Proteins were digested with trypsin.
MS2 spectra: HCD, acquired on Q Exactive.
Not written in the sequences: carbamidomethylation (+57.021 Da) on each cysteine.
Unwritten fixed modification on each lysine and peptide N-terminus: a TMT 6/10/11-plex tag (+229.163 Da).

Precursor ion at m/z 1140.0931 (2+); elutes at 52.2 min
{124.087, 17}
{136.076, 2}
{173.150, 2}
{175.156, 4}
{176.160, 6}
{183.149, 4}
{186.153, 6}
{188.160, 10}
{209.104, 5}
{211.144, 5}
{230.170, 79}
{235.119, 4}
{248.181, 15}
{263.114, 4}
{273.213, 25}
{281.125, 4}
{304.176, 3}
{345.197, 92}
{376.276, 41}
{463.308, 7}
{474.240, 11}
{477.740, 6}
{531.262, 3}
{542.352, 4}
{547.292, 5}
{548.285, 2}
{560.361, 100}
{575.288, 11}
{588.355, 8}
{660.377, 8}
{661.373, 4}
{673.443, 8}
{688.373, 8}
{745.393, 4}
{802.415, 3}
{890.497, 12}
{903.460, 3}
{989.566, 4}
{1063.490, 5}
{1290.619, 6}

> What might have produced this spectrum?
N[Deamidated]ETLGGTCLNVGCIPSK, 99%

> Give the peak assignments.
183.15 is internal IP-CO, 211.14 is internal IP, 230.17 is tag ion, 345.20 is b1+, 376.28 is y1+, 463.31 is y2+, 474.24 is b2+, 542.35 is y3-H2O+, 547.29 is a3+, 560.36 is y3+, 575.29 is b3+, 660.38 is a4+, 673.44 is y4+, 688.37 is b4+, 745.39 is b5+, 802.42 is b6+, 890.50 is y6+, 903.46 is b7+, 989.57 is y7+, 1063.49 is b8+, 1290.62 is b10+

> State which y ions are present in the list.
y1, y2, y3, y4, y6 and y7.

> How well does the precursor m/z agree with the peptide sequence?
Theoretical m/z = 1140.0924, thus error = +0.6 ppm.